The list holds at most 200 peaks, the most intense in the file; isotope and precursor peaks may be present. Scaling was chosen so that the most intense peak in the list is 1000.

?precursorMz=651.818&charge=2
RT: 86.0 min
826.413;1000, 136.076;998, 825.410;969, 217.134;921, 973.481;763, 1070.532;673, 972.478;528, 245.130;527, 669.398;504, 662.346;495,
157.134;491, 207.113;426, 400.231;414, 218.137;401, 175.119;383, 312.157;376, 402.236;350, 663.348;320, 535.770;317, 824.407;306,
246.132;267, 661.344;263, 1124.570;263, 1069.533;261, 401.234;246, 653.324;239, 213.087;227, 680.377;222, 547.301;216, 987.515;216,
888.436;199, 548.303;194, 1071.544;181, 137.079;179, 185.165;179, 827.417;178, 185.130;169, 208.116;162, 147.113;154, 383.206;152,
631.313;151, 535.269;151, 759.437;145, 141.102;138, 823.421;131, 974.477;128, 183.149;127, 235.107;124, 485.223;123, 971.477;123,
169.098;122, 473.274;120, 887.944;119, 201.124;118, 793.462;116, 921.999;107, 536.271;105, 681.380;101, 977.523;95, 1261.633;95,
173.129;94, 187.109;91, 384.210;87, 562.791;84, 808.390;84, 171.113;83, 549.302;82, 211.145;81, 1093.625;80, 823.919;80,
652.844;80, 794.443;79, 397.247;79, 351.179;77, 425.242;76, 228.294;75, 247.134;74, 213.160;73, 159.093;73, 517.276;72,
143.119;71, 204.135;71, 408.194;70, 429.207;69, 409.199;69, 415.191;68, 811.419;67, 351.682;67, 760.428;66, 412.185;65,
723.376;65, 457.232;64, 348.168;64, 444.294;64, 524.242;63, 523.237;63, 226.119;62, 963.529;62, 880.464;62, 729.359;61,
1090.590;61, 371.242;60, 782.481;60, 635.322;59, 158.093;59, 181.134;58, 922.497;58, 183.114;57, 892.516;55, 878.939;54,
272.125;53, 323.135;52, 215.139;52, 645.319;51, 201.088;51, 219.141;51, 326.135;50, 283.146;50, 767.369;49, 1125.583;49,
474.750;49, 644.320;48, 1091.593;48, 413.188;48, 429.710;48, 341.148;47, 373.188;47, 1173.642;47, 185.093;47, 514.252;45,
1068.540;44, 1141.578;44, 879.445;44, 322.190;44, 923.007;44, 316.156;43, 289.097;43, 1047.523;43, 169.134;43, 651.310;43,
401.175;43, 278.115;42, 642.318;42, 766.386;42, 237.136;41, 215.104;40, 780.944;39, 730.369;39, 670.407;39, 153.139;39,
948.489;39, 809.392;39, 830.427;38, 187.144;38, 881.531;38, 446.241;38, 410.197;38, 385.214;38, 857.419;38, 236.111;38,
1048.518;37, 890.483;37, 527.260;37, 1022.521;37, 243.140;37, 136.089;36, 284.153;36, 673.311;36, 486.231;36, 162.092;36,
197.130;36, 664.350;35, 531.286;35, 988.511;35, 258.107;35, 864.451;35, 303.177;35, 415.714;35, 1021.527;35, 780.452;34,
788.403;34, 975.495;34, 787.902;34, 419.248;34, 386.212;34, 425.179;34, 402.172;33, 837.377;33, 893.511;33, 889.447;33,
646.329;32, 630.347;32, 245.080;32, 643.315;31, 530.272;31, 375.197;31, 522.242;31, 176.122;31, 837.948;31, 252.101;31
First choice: YAPFYNFPGAR (very strong)
Modifications: none
Formula: C64H83N15O15
Theoretical neutral mass: 1301.6193 Da
Explained intensity: 18%
Protein match: Putative cuticle protein (BmorCPH20, C0H6H6)
Location: 37-47
Species: Bombyx mori
Precursor neutral mass: 1301.621 Da
Stretches of unproven order: Y1-A2, G9-A10
Marked peaks:
Imm-Y	136.08
Imm-Y isotope	137.08
y1-17	158.09
y1	175.12
y1 isotope	176.12
a2	207.11
a2 isotope	208.12
b2	235.11
b2 isotope	236.11
y3	303.18
y4-17	383.21
y4-17 isotope	384.21
y4-17 2nd isotope	385.21
y4	400.23
y4 isotope	401.23
y5-17	530.27
y5	547.30
y6-17	644.32
y6	661.34
y7	824.41
y8	971.48

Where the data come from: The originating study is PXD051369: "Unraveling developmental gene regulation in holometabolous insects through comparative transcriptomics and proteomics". The sample comes from Bombyx mori. Proteins were cut into peptides with trypsin. The mass spectrometer used was Orbitrap Exploris 480, with HCD as the fragmentation method.